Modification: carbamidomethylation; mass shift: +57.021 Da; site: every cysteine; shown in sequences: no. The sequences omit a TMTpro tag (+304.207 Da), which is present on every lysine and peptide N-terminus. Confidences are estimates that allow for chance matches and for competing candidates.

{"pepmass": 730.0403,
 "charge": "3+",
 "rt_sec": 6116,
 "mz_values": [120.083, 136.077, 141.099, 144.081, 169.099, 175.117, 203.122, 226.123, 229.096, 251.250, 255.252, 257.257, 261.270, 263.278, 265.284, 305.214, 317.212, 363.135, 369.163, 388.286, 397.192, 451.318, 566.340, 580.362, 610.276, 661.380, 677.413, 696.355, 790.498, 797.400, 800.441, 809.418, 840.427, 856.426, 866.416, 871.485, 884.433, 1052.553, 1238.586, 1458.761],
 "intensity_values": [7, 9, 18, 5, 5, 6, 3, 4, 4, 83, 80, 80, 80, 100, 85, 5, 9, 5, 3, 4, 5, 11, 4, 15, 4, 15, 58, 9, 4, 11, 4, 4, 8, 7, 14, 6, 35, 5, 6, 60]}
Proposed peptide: FEDTSPAGECLPEK (confident, 99%)
Molecular formula: C83[13C]14H152N18[15N]4O32S; Theoretical neutral mass: 2187.1015 Da; Mass error: -1.1 ppm; Neutral mass: 2187.099 Da; Stretches of unproven order: F1-D3, P6-E9
Fragment matches:
y_3: 677.413
b_5: 884.433
y_2: 580.362
b_5-H2O: 866.416
y_1: 451.318
b_4: 797.400
b_3: 696.355
imm. F: 120.083
b_9: 1238.586
cleaved tag: 305.214
y_4: 790.498

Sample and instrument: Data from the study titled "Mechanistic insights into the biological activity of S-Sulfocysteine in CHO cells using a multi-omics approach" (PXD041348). Derived from Cricetulus griseus. Experimental condition: run type: fraction series; strain: CHO-K1 GS; material: cells; extract: tryptic peptides, high pH reversed-phase fraction; fraction: fraction 2. Protease: trypsin. Acquisition instrument: timsTOF Pro.